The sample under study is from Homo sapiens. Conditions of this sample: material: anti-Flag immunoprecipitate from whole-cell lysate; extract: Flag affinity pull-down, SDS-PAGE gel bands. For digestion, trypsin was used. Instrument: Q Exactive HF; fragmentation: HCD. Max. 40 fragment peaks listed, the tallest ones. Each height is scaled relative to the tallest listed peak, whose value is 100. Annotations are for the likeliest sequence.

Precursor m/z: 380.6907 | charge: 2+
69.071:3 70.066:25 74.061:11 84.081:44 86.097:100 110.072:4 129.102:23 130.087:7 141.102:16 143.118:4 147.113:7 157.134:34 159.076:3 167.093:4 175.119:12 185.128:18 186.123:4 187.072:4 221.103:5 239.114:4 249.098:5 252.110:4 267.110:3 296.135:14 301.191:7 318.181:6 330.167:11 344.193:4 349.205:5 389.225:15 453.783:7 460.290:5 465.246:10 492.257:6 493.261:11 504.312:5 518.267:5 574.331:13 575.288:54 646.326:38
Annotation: {"147.11": "y1", "318.18": "y4", "465.25": "y5", "330.17": "y6^2+", "296.14": "b2", "129.10": "y1-18", "130.09": "y1-17", "186.12": "y2-18", "74.06": "a1", "84.08": "imm K-17", "110.07": "imm H"}
What it could be:
  TH[Carbamidomethyl]FGGGK 30%
  [Carbamidomethyl]-THFGGGK 10%
These differ only in where the modification sits.
Neutral mass: 759.367 Da